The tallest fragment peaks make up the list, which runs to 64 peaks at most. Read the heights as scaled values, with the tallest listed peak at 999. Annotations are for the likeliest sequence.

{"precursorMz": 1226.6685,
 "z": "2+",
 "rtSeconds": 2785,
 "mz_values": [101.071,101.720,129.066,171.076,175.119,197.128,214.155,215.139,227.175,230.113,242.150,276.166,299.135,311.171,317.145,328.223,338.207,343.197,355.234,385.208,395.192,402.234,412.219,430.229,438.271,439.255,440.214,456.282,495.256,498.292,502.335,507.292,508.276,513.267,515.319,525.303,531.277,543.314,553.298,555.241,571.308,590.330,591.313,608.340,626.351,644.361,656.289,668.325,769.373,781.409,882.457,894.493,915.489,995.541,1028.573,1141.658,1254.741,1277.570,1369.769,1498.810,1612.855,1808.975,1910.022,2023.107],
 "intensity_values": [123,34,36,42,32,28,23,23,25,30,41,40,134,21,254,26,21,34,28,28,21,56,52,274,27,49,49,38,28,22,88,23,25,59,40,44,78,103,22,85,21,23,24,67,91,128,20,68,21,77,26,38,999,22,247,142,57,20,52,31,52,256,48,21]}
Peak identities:
175.12  y1 +R
276.17  y2 +T
502.34  y4 +LI
915.49  y8
1028.57  y9 +I
1141.66  y10 +I
1254.74  y11 +I
1369.77  y12 +D
1498.81  y13 +E
1612.86  y14 +N
1808.98  y16 +PV
1910.02  y17 +T
2023.11  y18 +L
317.15  b3 +STQ
430.23  b4 +I
543.31  b5 +L
644.36  b6 +T
171.08  b2-H2O
299.14  b3-H2O
412.22  b4-H2O
525.30  b5-H2O
626.35  b6-H2O
402.23  a4
515.32  a5
197.13  int(PV)
214.16  int(QI-CO)
215.14  int(LT)
227.18  int(IL)
230.11  int(TQ)
242.15  int(QI)
311.17  int(PVN)
328.22  int(ILT)
343.20  int(TQI)
355.23  int(QIL)
438.27  int(IIPN)
440.21  int(PVNE)
456.28  int(TQIL)
555.24  int(PVNED)
668.33  int(PVNEDI)
101.07  Q immonium
Assignment: STQILTPVNEDIIIPNSDLITR
Conf.: 60%
Close rivals: STQIITPVNEDIIIPNSDLITR 35%
The sequence fits with Ile and with Leu.
Measured neutral mass: 2451.322 Da

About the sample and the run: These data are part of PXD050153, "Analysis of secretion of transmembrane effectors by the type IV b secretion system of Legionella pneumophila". The sample originates from Legionella pneumophila. Proteins were proteolysed with trypsin. Mass spectrometer Q Exactive, fragmentation HCD.